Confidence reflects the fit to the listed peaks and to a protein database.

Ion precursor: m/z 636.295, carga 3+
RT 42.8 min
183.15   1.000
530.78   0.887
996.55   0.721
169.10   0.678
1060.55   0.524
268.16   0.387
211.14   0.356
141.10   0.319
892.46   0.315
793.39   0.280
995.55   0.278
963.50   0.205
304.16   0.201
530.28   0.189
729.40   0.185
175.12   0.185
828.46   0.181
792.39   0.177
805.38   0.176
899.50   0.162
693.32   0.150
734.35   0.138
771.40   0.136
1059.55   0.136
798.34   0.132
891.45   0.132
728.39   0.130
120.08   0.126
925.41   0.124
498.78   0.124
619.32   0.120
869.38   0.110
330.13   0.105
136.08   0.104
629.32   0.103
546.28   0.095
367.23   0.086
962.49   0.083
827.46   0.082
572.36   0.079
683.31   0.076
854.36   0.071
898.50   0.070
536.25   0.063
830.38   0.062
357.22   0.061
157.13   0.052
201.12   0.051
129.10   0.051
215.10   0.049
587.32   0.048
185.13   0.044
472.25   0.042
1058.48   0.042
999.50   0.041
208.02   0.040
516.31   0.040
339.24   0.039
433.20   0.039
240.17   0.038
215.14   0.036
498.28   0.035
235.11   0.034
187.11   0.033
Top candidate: FKDNDYAAIADFDM[+15.9949]VR, probability 90%
Modified residues: oxidation on M14
Chemical formula: C84H123N21O28S
Calculated monoisotopic mass: 1905.8567 Da
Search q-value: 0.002
Observed mass: 1905.863 Da
Ion assignments:
- 120.08: imm. F
- 136.08: imm. Y
- 175.12: y1
- 357.22: y3-CH4SO
- 472.25: y4-CH4SO
- 536.25: y4
- 619.32: y5-CH4SO
- 683.31: y5
- 734.35: y6-CH4SO
- 798.34: y6
- 805.38: y7-CH4SO
- 854.36: b7
- 869.38: y7
- 925.41: b8

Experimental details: Digestion: trypsin. Note that the data were acquired on Q Exactive with HCD fragmentation.